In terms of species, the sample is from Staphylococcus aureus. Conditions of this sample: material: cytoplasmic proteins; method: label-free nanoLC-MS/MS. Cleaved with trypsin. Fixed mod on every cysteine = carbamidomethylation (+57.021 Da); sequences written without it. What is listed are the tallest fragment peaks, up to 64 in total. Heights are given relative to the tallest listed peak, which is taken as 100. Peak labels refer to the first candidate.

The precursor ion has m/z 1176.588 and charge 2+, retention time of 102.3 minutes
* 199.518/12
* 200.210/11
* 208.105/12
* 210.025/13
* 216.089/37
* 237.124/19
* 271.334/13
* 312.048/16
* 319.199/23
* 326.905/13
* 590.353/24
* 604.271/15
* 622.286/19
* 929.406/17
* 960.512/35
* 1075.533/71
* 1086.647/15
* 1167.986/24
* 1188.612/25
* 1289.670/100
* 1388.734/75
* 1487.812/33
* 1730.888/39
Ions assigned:
319.20	y3 +TAK
590.35	y6 +SAL
960.51	y9 +NQQ
1075.53	y10 +D
1188.61	y11 +I
1289.67	y12 +T
1388.73	y13 +V
1487.81	y14 +V
1730.89	y16 +DQ
622.29	b6
604.27	b6-H2O
237.12	a2
Top candidate: TYSGNVDQVVTIDNQQSALTAK [0.90]
PTMs: none
Calculated mass: 2351.1605 Da
Bond coverage: 9 of 21
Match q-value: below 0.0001